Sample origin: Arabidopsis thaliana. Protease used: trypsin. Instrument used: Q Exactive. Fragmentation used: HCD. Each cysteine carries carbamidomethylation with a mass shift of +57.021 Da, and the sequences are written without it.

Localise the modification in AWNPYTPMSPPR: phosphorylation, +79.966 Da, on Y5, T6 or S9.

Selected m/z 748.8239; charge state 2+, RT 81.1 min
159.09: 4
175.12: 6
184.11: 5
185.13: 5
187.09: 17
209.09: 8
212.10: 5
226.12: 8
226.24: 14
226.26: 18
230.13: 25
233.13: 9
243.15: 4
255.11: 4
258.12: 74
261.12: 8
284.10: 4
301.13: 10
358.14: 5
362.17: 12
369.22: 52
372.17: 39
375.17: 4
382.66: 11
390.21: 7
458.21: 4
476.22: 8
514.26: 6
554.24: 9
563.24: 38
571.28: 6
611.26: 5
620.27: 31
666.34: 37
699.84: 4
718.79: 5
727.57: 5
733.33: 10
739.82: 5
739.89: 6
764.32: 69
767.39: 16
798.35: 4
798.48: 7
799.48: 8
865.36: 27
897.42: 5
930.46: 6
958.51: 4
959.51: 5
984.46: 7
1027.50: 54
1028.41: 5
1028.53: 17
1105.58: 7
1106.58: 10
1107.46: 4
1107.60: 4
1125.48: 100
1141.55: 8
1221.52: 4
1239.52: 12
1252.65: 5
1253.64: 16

The modification is assigned to S9: AWNPYTPMS(+79.97)PPR. Supporting ion data: y6^2+ at 382.66, b6 at 733.33 and y6 at 764.32. Fit: S9, not T6. Fits S9, not Y5: y6^2+ at 382.66, y6 at 764.32 and y7 at 865.36.

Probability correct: 0.99
Peak annotations: Imm-W at 159.09, y1 at 175.12, int NP-CO at 184.11, int NP at 212.10, a2 at 230.13, int PY-CO at 233.13, b2 at 258.12, int PY at 261.12, int WN at 301.13, int PYT at 362.17, y3 at 369.22, b3 at 372.17, int NPY at 375.17, y6^2+ at 382.66, int NPYT at 476.22, y9-H3PO4^2+ at 514.26, y9-H2O^2+ at 554.24, y9^2+ at 563.24, y10-H3PO4^2+ at 571.28, y10-H2O^2+ at 611.26, y10^2+ at 620.27, y6-H3PO4 at 666.34, prec-H3PO4^2+ at 699.84, b6 at 733.33, prec-H2O^2+ at 739.82, y6 at 764.32, y7-H3PO4 at 767.39, y7 at 865.36, y8-H3PO4 at 930.46, y9-H3PO4 at 1027.50, y9-H2O at 1107.46, y9 at 1125.48, y10-H3PO4 at 1141.55, y10-H2O at 1221.52, y10 at 1239.52